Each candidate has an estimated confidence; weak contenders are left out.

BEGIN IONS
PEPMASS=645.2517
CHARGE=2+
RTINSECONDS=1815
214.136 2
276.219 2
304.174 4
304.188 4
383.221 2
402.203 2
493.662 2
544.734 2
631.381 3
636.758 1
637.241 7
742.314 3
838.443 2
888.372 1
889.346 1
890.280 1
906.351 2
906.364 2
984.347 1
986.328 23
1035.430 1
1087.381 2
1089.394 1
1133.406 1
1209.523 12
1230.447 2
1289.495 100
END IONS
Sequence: RFPPY[Phospho]Y[Phospho]MR
Match probability: 90%
Other contenders: none in contention
Elemental formula: C54H78N14O17P2S; Monoisotopic mass: 1288.4865 Da; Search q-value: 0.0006; Protein match: Y-box-binding protein 1 (YBX1, P67809); Residues: 192-199; Protein's organism: Homo sapiens
Matched peaks: 304.174: b_2 | 383.221: b_3-H2O | 493.662: y_6^2+ | 984.347: b_6 | 986.328: y_6 | 1133.406: y_7 | 1289.495: p

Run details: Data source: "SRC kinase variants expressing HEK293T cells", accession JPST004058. Sample source (organism): Homo sapiens. The sample: strain: HEK293T; material: cell lysate; extract: TiO2 phosphopeptide enrichment. enzyme=trypsin.